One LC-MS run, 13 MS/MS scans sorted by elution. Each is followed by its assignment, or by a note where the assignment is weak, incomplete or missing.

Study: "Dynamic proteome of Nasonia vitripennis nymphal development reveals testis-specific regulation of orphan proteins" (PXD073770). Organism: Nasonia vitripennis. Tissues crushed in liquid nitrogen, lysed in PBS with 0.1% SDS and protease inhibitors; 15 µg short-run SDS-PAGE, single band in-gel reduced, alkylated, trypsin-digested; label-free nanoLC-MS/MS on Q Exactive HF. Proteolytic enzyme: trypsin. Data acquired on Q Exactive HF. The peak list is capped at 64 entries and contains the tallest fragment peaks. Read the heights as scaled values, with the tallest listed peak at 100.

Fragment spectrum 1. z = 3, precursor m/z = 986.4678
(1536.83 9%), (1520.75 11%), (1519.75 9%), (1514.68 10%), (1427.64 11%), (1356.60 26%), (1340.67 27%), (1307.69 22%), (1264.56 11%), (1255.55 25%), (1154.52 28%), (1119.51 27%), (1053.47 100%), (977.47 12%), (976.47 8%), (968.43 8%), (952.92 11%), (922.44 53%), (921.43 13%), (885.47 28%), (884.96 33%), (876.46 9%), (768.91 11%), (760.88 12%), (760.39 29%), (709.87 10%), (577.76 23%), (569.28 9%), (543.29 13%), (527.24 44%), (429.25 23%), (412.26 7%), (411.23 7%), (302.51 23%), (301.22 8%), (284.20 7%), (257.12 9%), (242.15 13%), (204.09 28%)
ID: VALQQQQQQTNSSSATTTPNSGEHEAGR as its M+2 isotope
Conf.: likely, 80%
Other contenders: VALQQQQQQTN[+0.9840]SSSATTTPNSGEHEAGR as its M+1 isotope, unlikely, 5%; something else, unlikely, 15%
Explained peaks, taking the likeliest candidate: b3 (284.20) | b4 (412.26) | y10++ (527.24) | y5 (569.28) | y11++ (577.76) | y10 (1053.47) | y11 (1154.52) | y12 (1255.55) | y13 (1356.60) | y14 (1427.64) | y15 (1514.68)

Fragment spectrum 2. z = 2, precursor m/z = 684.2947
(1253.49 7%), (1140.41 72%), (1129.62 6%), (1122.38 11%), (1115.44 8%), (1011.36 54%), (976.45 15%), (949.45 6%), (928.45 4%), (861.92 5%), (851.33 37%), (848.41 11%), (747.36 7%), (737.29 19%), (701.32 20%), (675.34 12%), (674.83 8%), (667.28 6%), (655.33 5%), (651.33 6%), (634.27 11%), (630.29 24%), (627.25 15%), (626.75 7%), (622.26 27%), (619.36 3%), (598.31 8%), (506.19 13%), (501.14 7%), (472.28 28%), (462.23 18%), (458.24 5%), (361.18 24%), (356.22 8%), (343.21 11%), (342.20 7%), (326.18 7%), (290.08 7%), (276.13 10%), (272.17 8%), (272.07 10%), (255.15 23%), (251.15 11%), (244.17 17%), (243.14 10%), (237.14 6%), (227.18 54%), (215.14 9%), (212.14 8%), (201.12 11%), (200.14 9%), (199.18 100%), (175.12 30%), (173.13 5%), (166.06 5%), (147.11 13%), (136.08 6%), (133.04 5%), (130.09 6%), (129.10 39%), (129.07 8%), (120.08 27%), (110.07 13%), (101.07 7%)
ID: LLEC[+57.0215]NDC[+57.0215]TGER as its M+1 isotope
Conf.: confident, 99%
Other contenders: none found
Monoisotopic mass: 1365.5653 Da
Intensity explained: 52%
Bond coverage: 9 of 10
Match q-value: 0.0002
Explained peaks: Imm-C(cam) (133.04) | y1 (175.12) | a2 (199.18) | int. LE-CO (215.14) | b2 (227.18) | int. LE (243.14) | int. EC[+57.0215]-H2O (272.07) | int. EC[+57.0215] (290.08) | b3 (356.22) | y3 (361.18) | y4 (462.23) | y8++ (506.19) | y5 (622.26) | y10++ (627.25) | y6 (737.29) | y7 (851.33) | y8 (1011.36) | y9 (1140.41) | y10 (1253.49)

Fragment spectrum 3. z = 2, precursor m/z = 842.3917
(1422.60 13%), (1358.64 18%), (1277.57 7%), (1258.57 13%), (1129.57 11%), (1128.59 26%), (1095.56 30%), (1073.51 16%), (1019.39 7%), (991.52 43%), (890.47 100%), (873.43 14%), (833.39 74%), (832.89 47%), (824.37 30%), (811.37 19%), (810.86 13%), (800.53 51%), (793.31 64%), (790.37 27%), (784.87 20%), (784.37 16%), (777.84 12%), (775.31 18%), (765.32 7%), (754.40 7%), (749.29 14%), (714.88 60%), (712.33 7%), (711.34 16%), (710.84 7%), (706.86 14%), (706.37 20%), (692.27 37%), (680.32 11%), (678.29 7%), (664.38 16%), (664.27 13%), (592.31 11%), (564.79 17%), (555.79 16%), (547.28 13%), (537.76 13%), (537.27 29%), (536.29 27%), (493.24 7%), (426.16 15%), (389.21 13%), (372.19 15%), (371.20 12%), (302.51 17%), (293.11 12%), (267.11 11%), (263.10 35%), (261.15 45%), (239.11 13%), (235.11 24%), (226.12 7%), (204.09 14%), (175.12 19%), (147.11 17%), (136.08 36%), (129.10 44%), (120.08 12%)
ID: DFYEHTPEKFQNK as its M+1 isotope
Conf.: confident, 99%
Other contenders: none found
Monoisotopic mass: 1681.7736 Da
Intensity explained: 63%
Bond coverage: 11 of 12
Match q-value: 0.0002
Protein: Alpha-1,4 glucan phosphorylase (100117812, A0A7M7H8P1)
Explained peaks: Imm-F (120.08) | y1-H2O (129.10) | Imm-Y (136.08) | y1 (147.11) | a2 (235.11) | int. HT (239.11) | y2 (261.15) | b2 (263.10) | int. EH (267.11) | int. YE (293.11) | y3-H2O (371.20) | y3-NH3 (372.19) | y3 (389.21) | b3 (426.16) | y4 (536.29) | y9-H2O++ (555.79) | y9++ (564.79) | a5 (664.27) | y5 (664.38) | b5 (692.27) | y11++ (710.84) | y11++ 13C (711.34) | a6 (765.32) | b6-H2O (775.31) | y12++ (784.37) | y12++ 13C (784.87) | b6 (793.31) | p-H2O++ (832.89) | p-NH3++ (833.39) | y7-NH3 (873.43) | y7 (890.47) | y8 (991.52) | b8 (1019.39) | y9 (1128.59) | b10-NH3 (1277.57)

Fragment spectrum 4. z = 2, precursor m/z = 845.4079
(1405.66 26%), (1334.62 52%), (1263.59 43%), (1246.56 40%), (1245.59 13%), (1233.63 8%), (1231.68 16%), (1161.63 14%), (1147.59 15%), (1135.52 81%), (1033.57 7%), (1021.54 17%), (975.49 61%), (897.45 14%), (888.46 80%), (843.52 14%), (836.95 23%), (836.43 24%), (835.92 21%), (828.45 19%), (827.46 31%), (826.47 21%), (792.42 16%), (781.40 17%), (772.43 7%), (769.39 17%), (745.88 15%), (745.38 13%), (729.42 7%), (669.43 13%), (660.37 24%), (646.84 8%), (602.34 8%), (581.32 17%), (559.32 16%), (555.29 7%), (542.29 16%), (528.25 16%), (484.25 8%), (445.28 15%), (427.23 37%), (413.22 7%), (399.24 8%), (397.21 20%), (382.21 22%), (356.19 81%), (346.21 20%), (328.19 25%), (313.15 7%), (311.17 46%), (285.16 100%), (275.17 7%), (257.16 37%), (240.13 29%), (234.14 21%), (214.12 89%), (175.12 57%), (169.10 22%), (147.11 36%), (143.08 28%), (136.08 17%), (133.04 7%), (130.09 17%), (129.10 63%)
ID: AAAAAAQC[+57.0215]SPMTNANIK
Conf.: confident, 99%
Other contenders: none found
Monoisotopic mass: 1688.7974 Da
Intensity explained: 57%
Bond coverage: 12 of 16
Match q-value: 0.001
Protein: Cytochrome b-c1 complex subunit 2, mitochondrial (100124277, A0A7M6UFT2)
Explained peaks: y1-H2O (129.10) | y1-NH3 (130.09) | Imm-C(cam) (133.04) | b2 (143.08) | y1 (147.11) | b3 (214.12) | a4 (257.16) | b4 (285.16) | a5 (328.19) | b5 (356.19) | a6 (399.24) | int. NANI (413.22) | b6 (427.23) | y4 (445.28) | y5-NH3 (542.29) | b7 (555.29) | y5 (559.32) | y6 (660.37) | y8 (888.46) | y9 (975.49) | y10 (1135.52) | y11-NH3 (1246.56) | y12 (1334.62) | y13 (1405.66)

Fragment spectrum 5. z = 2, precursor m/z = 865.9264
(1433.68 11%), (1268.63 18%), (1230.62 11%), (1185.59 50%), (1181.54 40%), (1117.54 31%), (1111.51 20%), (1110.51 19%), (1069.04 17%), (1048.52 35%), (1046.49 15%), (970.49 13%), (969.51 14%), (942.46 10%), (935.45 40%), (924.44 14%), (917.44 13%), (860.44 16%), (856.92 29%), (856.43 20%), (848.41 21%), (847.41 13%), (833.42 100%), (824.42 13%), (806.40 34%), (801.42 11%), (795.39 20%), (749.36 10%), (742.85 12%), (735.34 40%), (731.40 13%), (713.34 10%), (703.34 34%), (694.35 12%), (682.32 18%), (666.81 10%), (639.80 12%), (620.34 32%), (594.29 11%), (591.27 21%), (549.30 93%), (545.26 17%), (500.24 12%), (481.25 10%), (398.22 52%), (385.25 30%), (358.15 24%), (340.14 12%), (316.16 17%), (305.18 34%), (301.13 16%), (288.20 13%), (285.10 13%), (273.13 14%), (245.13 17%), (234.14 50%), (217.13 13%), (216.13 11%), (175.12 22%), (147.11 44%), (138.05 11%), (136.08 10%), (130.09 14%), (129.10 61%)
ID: LFHM[+15.9949]HLEGEAPFASK as its M+1 isotope
Conf.: confident, 99%
Other contenders: none found
Monoisotopic mass: 1728.8294 Da
Intensity explained: 76%
Bond coverage: 12 of 14
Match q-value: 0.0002
Protein: Acetyl-CoA hydrolase (A0A7M7QU47)
Explained peaks: y1-H2O (129.10) | y1-NH3 (130.09) | y1 (147.11) | y2-H2O (216.13) | int. PF-CO (217.13) | y2 (234.14) | int. PF (245.13) | int. HM[+15.9949] (285.10) | y3 (305.18) | int. APF (316.16) | b3 (398.22) | b4-CH4SO (481.25) | b4 (545.26) | y5 (549.30) | b10++ (591.27) | y6 (620.34) | b11++ (639.80) | y12++ (666.81) | b5 (682.32) | y13-CH4SO++ (703.34) | b12++ (713.34) | b6-CH4SO (731.40) | y13++ (735.34) | b6 (795.39) | y8 (806.40) | p-CH4SO++ (833.42) | p-H2O++ (856.43) | p-NH3++ (856.92) | b7-CH4SO (860.44) | y9-H2O (917.44) | b7 (924.44) | y9 (935.45) | y10 (1048.52) | b9 (1110.51) | b9 13C (1111.51) | b10-CH4SO (1117.54) | b10 (1181.54) | y11 (1185.59) | y12-CH4SO (1268.63)

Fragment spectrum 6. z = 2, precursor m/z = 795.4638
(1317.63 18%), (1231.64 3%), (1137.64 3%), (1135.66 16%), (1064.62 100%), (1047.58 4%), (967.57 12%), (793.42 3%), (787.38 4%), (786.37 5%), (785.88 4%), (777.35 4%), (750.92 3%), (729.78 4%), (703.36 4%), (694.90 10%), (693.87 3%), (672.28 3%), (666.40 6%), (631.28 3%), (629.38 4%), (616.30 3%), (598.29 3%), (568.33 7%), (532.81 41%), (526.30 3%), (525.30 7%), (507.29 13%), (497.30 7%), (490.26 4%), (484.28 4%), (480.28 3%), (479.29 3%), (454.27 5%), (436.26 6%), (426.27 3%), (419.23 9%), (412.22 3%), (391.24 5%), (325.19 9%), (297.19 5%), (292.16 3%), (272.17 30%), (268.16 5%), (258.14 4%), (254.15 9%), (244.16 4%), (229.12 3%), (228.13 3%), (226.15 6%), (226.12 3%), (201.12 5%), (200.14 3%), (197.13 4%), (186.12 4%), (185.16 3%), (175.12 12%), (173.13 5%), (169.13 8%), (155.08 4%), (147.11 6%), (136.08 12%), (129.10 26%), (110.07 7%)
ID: SLGPVAPPQITQKPR as its M+1 isotope
Conf.: confident, 99%
Other contenders: none found
Monoisotopic mass: 1587.9097 Da
Intensity explained: 66%
Bond coverage: 8 of 14
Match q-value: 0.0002
Explained peaks: int. GP (155.08) | int. PV-CO (169.13) | a2 (173.13) | y1 (175.12) | int. PV (197.13) | b2 (201.12) | int. PQ (226.12) | int. KP (226.15) | int. GPV (254.15) | b3 (258.14) | int. LGP (268.16) | y2 (272.17) | int. GPVA (325.19) | b5-H2O (436.26) | b5 (454.27) | y8++ (484.28) | a6 (497.30) | b6-H2O (507.29) | b6 (525.30) | y9++ (532.81) | y10++ (568.33) | y5 (629.38) | y12++ (666.40) | y13++ (694.90) | y8 (967.57) | y9-NH3 (1047.58) | y9 (1064.62) | y10 (1135.66)

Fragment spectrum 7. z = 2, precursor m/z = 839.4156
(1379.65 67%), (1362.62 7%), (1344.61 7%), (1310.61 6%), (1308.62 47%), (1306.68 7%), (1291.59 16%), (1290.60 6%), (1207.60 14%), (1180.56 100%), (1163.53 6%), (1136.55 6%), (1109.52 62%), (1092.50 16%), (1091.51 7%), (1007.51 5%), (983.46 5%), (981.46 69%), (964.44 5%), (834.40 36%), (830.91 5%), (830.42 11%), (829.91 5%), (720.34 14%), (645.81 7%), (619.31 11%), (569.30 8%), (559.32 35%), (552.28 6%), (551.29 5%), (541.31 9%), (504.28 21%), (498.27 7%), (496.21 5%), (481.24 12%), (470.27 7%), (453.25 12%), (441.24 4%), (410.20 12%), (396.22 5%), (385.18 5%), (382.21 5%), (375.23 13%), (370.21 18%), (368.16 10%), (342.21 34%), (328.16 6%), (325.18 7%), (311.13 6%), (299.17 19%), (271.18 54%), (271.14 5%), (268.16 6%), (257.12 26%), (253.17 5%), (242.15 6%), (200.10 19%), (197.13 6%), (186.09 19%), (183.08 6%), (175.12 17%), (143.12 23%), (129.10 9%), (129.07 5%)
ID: unassigned

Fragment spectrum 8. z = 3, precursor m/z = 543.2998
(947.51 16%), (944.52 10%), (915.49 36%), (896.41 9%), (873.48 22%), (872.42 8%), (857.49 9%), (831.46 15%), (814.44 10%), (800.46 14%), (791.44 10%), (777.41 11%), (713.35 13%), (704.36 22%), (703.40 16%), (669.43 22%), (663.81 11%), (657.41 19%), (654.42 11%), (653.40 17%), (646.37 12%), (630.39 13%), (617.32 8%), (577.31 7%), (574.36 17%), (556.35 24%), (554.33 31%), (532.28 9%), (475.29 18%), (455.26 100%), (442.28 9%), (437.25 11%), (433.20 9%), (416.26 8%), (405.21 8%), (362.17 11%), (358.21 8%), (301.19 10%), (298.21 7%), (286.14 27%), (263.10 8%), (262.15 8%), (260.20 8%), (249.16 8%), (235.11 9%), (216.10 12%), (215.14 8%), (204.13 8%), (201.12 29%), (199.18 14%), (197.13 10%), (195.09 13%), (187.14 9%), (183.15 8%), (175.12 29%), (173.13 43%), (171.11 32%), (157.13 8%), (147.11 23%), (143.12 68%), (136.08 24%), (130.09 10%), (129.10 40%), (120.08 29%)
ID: LHSGVTLTLSANIDGK as its M+2 isotope
Conf.: likely, 80%
Other contenders: something else, unlikely, 20%
Explained peaks: y1-H2O (129.10) | y1-NH3 (130.09) | y1 (147.11) | y2 (204.13) | b6-H2O (577.31) | y6 (617.32) | y7 (704.36) | b8-H2O (791.44)

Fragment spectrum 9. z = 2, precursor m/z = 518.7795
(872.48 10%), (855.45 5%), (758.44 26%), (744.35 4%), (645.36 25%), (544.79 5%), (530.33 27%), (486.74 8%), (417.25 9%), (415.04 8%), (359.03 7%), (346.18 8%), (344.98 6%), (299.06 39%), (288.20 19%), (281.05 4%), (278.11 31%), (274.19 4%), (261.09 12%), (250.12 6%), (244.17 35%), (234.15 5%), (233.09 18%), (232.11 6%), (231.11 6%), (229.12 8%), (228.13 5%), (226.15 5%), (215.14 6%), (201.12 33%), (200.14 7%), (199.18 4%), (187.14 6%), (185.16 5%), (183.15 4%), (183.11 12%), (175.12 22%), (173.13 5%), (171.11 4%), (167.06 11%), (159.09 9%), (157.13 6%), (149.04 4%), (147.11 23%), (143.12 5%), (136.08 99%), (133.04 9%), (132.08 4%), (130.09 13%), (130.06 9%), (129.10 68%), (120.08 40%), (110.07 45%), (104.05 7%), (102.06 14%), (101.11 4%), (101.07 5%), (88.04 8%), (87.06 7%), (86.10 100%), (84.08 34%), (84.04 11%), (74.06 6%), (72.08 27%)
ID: YNLDIELR as its M+1 isotope
Conf.: confident, 99%
Other contenders: none found
Monoisotopic mass: 1034.5397 Da
Intensity explained: 41%
Bond coverage: 6 of 7
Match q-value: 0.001
Protein: Cysteine and histidine-rich domain-containing protein (A0A7M6UVB2)
Explained peaks: Imm-E-H2O (84.04) | Imm-L/I (86.10) | Imm-N (87.06) | Imm-D (88.04) | Imm-E (102.06) | Imm-Y (136.08) | y1 (175.12) | a2 (250.12) | b2-NH3 (261.09) | b2 (278.11) | y2 (288.20) | y4 (530.33) | y5 (645.36) | y6 (758.44) | y7-NH3 (855.45) | y7 (872.48)

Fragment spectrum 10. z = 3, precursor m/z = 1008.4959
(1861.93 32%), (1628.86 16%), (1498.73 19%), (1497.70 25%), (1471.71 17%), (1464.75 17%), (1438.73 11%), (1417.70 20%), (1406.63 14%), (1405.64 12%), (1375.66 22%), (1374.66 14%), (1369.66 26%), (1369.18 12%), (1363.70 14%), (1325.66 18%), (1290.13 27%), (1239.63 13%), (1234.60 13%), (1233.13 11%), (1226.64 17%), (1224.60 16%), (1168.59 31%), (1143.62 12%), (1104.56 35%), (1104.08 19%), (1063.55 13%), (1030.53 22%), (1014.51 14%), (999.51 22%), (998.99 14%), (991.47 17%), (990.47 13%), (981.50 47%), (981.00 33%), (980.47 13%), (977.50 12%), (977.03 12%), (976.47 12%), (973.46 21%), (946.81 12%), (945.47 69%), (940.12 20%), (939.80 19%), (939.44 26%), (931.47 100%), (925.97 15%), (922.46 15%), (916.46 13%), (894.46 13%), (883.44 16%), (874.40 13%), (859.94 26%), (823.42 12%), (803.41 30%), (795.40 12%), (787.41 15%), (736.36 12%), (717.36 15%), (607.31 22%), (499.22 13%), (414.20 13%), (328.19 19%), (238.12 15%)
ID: STPSANEEFVVPHYTHYEELKELFR as its M+1 isotope
Conf.: confident, 99%
Other contenders: none found
Monoisotopic mass: 3021.4509 Da
Intensity explained: 42%
Bond coverage: 13 of 24
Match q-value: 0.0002
Protein: Peptidase M14 domain-containing protein (A0A7M7QXF9)
Explained peaks: int. PSANE (499.22) | y14-H2O++ (922.46) | y14++ (931.47) | y23+++ (945.47) | y15++ (981.00) | y15++ 13C (981.50) | y16++ (1030.53) | y17++ (1104.08) | y18++ (1168.59) | y19-NH3++ (1224.60) | y9 (1226.64) | y19++ (1233.13) | y20++ (1290.13) | y21++ (1325.66) | y10 (1363.70) | y22++ (1369.18) | y23++ (1417.70) | y11 (1464.75) | y14 (1861.93)

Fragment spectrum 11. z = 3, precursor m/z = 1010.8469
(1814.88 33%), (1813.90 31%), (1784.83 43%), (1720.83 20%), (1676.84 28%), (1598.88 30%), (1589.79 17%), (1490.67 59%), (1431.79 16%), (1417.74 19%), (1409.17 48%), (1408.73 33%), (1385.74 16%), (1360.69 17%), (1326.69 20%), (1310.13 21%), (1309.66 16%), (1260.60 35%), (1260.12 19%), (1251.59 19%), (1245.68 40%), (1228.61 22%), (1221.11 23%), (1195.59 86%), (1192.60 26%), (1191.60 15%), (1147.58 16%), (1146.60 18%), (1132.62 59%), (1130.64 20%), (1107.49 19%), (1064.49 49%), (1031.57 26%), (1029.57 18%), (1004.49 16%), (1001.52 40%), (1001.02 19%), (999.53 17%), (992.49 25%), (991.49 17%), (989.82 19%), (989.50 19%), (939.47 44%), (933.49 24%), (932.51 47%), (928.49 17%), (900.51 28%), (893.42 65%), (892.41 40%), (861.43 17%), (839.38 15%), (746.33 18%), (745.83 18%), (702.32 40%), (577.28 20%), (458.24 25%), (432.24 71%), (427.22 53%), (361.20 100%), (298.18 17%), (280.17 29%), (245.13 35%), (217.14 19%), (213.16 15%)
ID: VLPTVEPGYMKPLLPEEAPQHPEDWR as its M+2 isotope
Conf.: probable, 90%
Other contenders: none found
Monoisotopic mass: 3027.5164 Da
Intensity explained: 36%
Bond coverage: 10 of 25
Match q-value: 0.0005
Protein: Aromatic-L-amino-acid decarboxylase (100119990, A0A7M7G4B6)
Explained peaks: b2 (213.16) | int. PTV-H2O (280.17) | int. PTV (298.18) | y2 (361.20) | int. PTVE (427.22) | y5 (702.32) | y12++ (745.83) | y12++ 13C (746.33) | y6 (839.38) | y24+++ (939.47) | p-NH3+++ (1004.49) | y8 (1064.49) | y20++ (1195.59) | y21-NH3++ (1251.59) | y21++ (1260.12) | y22++ (1309.66) | b13-NH3 (1408.73) | y12 (1490.67) | y15 (1813.90)

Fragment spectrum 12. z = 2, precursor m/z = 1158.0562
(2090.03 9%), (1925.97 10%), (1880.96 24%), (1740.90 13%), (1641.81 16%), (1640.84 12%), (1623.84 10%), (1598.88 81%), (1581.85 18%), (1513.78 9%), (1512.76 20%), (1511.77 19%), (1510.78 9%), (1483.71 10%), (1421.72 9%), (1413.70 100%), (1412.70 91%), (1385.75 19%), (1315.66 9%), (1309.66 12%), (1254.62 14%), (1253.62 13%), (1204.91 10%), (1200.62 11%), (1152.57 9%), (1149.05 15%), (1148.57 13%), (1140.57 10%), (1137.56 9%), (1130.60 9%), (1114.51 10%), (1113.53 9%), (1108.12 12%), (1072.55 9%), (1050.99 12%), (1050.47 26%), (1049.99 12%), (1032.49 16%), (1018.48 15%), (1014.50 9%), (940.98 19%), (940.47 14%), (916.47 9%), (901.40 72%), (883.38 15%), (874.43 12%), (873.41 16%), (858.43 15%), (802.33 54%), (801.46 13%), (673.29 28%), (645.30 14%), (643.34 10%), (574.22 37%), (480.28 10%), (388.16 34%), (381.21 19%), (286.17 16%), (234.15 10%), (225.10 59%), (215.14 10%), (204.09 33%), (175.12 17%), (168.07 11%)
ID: SHYGEVEVPDQTLSQYVFSK as its M+2 isotope
Conf.: confident, 99%
Other contenders: none found
Monoisotopic mass: 2312.0961 Da
Intensity explained: 52%
Bond coverage: 15 of 19
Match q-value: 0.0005
Protein: Luciferin 4-monooxygenase (100121108, A0A7M7G9N2)
Explained peaks: int. TL (215.14) | b2 (225.10) | y2 (234.15) | y3 (381.21) | b3 (388.16) | y4 (480.28) | b5 (574.22) | y5 (643.34) | a6 (645.30) | b6 (673.29) | b7 (802.33) | y7 (858.43) | a8 (873.41) | b8-H2O (883.38) | b8 (901.40) | y9 (1072.55) | y19++ (1113.53) | y10 (1200.62) | y11 (1315.66) | y12 (1412.70) | y12 13C (1413.70) | y13 (1511.77) | y13 13C (1512.76)

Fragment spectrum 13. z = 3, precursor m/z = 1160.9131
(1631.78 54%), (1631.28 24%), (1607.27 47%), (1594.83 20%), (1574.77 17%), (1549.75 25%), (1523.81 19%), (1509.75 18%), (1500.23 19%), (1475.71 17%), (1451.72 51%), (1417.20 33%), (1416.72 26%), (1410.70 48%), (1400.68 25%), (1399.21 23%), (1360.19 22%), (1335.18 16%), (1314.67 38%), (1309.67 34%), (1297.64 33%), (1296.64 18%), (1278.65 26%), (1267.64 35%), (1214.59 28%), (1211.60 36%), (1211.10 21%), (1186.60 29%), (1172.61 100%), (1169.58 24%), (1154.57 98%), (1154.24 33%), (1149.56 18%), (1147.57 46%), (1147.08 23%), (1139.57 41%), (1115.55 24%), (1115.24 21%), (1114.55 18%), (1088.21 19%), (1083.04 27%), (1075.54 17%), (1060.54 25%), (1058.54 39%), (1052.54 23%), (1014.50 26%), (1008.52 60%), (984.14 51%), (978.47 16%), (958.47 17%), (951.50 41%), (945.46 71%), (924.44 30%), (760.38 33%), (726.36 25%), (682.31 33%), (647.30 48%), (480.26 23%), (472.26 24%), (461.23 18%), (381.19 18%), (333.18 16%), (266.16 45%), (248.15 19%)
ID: HKDVSDELKNYASAVEQLHQQLGQLGEQDAK as its M+2 isotope
Conf.: confident, 99%
Other contenders: none found
Monoisotopic mass: 3477.7124 Da
Intensity explained: 63%
Bond coverage: 19 of 30
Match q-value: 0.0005
Explained peaks: b2-H2O (248.15) | b2 (266.16) | y3 (333.18) | b3 (381.19) | y4 (461.23) | b4 (480.26) | y6 (647.30) | b6 (682.31) | y13++ (726.36) | y7 (760.38) | b8 (924.44) | y9 (945.46) | b18++ (1014.50) | b9 (1052.54) | y10 (1058.54) | y20++ (1075.54) | b19++ (1083.04) | y30+++ (1114.55) | b20++ (1147.08) | b10-NH3 (1149.56) | p-H2O+++ (1154.24) | p-NH3+++ (1154.57) | y11-NH3 (1169.58) | y11 (1186.60) | b21++ (1211.10) | b21++ 13C (1211.60) | b22++ (1267.64) | y12-H2O (1296.64) | y12-NH3 (1297.64) | y12 (1314.67) | b24++ (1360.19) | y25++ (1399.21) | b12 (1400.68) | b25++ (1416.72) | y13 (1451.72) | y27++ (1500.23) | b27++ (1509.75) | y28++ (1549.75) | y29++ (1607.27) | b29++ (1631.28) | b29++ 13C (1631.78)